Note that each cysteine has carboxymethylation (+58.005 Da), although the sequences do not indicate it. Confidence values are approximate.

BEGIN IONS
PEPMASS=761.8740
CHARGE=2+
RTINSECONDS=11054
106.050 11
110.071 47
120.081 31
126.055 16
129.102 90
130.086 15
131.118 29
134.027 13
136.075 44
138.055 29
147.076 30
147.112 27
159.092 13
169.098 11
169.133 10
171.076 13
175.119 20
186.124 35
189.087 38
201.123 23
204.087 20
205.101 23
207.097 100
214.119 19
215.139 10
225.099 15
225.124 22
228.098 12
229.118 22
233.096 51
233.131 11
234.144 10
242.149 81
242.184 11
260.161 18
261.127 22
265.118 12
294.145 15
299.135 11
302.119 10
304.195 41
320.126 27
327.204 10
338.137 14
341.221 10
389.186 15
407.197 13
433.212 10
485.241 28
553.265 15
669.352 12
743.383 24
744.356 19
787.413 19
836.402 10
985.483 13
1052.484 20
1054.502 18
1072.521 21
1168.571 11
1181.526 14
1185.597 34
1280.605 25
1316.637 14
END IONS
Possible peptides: {"LKDLNSQADSLMTS": "good"}
Chemical formula: C62H107N17O25S
Theoretical neutral mass: 1521.7345 Da
Bonds covered: 6 of 13
Neutral mass: 1521.733 Da
Specificity: one end was not made by the enzyme
Order taken from the database: L1-K2, D3-D9
Ion assignments: y2 207.097; y2-H2O 189.087; b11 1185.597; y3-H2O 320.126; b10 1072.521; b10-H2O 1054.502; b12 1316.637; y3 338.137; b9 985.483; b2 242.184; b11-NH3 1168.571; y1 106.050; y4-H2O 433.212

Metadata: Organisms in this study: Callithrix jacchus and Mus musculus. Sample details: health: normal; time: adult; extract: postsynaptic density fraction. Proteins were digested with trypsin. How were the spectra acquired? On Q Exactive HF-X, using HCD.